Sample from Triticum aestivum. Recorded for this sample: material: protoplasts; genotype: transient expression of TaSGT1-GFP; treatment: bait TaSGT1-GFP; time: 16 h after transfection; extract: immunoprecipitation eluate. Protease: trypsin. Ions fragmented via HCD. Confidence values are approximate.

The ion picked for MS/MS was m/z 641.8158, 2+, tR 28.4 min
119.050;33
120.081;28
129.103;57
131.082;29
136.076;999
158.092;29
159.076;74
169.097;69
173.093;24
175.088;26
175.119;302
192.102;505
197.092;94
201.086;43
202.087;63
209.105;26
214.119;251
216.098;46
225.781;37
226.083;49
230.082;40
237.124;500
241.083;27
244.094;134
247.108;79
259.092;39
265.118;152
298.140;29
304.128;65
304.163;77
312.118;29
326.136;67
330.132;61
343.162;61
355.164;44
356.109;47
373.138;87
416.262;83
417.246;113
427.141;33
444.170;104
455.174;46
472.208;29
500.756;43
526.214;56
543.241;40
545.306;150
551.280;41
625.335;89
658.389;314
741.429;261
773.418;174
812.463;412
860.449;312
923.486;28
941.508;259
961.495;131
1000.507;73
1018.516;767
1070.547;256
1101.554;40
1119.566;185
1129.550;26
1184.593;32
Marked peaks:
ion	m/z
Y immonium	136.08
y9	1018.52
a2	237.12
y5	658.39
y7	860.45
y1	175.12
y10	1119.57
y6	773.42
b2	265.12
y4	545.31
y8	961.50
y3	417.25
b2-H2O	247.11
y2	304.16
internal TG	159.08
y9-H2O	1000.51
b3-H2O	304.13
y9-H2O²⁺	500.76
y10-H2O²⁺	551.28
y10-H2O	1101.55
y1-NH3	158.09
internal TG-CO	131.08
Possible sequences:
#1 YTGTSDLQLER (firm)
Theoretical neutral mass: 1281.6201 Da
Precursor error: -2.4 ppm
Bonds covered: 10 of 10
Observed mass: 1281.617 Da
Residues whose order the peaks leave open: none